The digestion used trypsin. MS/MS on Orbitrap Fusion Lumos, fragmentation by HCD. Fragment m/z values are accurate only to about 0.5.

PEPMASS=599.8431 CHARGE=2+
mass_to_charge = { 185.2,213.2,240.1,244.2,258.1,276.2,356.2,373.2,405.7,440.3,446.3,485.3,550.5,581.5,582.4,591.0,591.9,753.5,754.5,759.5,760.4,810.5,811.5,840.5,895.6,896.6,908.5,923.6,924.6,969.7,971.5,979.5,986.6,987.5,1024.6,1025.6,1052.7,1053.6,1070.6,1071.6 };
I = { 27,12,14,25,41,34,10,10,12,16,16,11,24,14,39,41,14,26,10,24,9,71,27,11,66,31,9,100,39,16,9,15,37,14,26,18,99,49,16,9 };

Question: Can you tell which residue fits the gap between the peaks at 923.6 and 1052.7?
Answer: Between the peaks lies a gap of 129.1, matching glutamate (E), for which the residue mass is 129.0.

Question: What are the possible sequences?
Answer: VIARPSEGIEK - 0.99

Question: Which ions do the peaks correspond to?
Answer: 185.2: a2, 213.2: b2, 276.2: y2, 405.7: b8++, 440.3: b4, 446.3: y4, 550.5: y10++, 591.0: p-H2O++, 753.5: b7, 754.5: b7 isotope, 759.5: y7, 760.4: y7 isotope, 810.5: b8, 811.5: b8 isotope, 923.6: b9, 924.6: b9 isotope, 986.6: y9, 987.5: y9 isotope, 1024.6: a10, 1052.7: b10, 1053.6: b10 isotope

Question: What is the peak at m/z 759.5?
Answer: m/z 759.5 is assigned as y7, that is, the last 7 residues (PSEGIEK), charge 1+.

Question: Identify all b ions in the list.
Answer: b2, b4, b7, b8, b9 and b10.